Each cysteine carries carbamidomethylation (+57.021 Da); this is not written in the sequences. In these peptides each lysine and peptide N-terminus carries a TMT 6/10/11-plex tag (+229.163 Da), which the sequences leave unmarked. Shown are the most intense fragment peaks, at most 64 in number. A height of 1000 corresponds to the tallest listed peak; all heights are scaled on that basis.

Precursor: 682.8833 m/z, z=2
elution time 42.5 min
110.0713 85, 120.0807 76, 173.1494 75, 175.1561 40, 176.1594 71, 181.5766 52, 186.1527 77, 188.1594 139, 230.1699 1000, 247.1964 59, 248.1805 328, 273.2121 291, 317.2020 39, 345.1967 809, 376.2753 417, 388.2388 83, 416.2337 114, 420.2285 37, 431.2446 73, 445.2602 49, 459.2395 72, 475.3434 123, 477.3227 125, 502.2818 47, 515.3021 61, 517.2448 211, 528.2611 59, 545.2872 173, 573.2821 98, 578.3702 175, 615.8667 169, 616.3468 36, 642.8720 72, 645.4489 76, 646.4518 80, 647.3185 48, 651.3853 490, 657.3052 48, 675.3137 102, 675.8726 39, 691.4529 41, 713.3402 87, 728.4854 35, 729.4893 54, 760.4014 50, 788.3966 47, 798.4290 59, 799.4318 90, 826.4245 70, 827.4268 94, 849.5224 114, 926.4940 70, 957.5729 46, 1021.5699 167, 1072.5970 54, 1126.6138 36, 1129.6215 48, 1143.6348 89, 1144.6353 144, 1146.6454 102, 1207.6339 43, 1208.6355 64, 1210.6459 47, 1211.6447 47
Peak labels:
cleaved tag: 230.17
a1: 317.20
b1: 345.20
y1: 376.28
a2: 431.24
b2: 459.24
y2: 475.34
a3: 545.29
b3: 573.28
y4: 645.45
b5-CH4SO: 713.34
y5-CH4SO: 728.49
b6-CH4SO: 826.42
Proposed peptides:
1. DNNM[Oxidation]GLVK 99%
Elemental formula: C52[13C]8H103N13[15N]2O18S
Calculated mass: 1363.7535 Da
Precursor error: -1.1 ppm
Matched intensity: 39%
Bond coverage: 6 of 7
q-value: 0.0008
Measured neutral mass: 1363.752 Da
Order not shown by the fragments: G5-L6
Likely interfering peptide: DGDGTITTK, charge 2, m/z 683.38; its peaks: y2 477.32, b3 517.24, y3 578.37, b5 675.31, y4 691.45, b6 788.40, y6 849.52, y8 1021.57

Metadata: The specimen is from Mus musculus. Recorded for this sample: strain: C57BL/6J background; material: hippocampus; time: postnatal day 20; extract: total proteome (phospho-enrichment flow-through), high-pH reversed-phase fraction; tmt mix: 5 control and 5 Ndr1/2 double knockout hippocampi; fraction: high-pH fraction 4. Digest: trypsin. MS/MS on Orbitrap Eclipse, fragmentation by HCD.